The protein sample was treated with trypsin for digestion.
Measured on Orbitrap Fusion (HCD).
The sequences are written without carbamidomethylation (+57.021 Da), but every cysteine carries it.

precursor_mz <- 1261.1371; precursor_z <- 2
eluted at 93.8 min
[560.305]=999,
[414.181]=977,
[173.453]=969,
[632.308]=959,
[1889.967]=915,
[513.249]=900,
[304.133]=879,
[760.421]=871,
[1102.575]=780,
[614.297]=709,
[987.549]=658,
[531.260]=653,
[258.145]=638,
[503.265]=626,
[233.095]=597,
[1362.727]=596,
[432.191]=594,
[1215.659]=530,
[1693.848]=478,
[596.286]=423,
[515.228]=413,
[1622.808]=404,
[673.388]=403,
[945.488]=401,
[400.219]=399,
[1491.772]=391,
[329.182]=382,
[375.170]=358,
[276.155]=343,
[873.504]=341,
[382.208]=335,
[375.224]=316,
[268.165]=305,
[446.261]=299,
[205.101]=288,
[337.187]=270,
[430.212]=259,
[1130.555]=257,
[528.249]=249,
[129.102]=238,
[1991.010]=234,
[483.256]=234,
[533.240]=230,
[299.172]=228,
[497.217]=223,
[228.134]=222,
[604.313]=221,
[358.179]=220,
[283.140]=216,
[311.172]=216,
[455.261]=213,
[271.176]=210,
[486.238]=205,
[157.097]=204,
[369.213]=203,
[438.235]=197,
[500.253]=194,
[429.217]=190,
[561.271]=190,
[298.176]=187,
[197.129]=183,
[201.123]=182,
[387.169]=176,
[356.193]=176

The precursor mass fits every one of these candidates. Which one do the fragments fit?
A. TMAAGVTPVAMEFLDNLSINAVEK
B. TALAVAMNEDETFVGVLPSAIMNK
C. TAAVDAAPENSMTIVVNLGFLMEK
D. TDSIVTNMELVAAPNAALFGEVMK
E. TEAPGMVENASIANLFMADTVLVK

TMAAGVTPVAMEFLDNLSINAVEK (A).

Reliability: 99%
Peak assignments: y1-H2O (129.102), int GV (157.097), int PV (197.129), int VT (201.123), a2 (205.101), int NL (228.134), b2 (233.095), y2-H2O (258.145), int PVA (268.165), y2 (276.155), int VTP (298.176), int INA (299.172), b3 (304.133), int AGVT (329.182), int TPVA (369.213), b4 (375.170), y3 (375.224), b5-H2O (414.181), b5 (432.191), y4 (446.261), a6 (503.265), b6-H2O (513.249), int PVAME (528.249), b6 (531.260), y5 (560.305), a7 (604.313), b7-H2O (614.297), b7 (632.308), y6 (673.388), y7 (760.421), y8 (873.504), y17 2+ (945.488), y9 (987.549), y10 (1102.575), y11 (1215.659), y12 (1362.727), y13 (1491.772), y14 (1622.808), y15 (1693.848), y17 (1889.967), y18 (1991.010)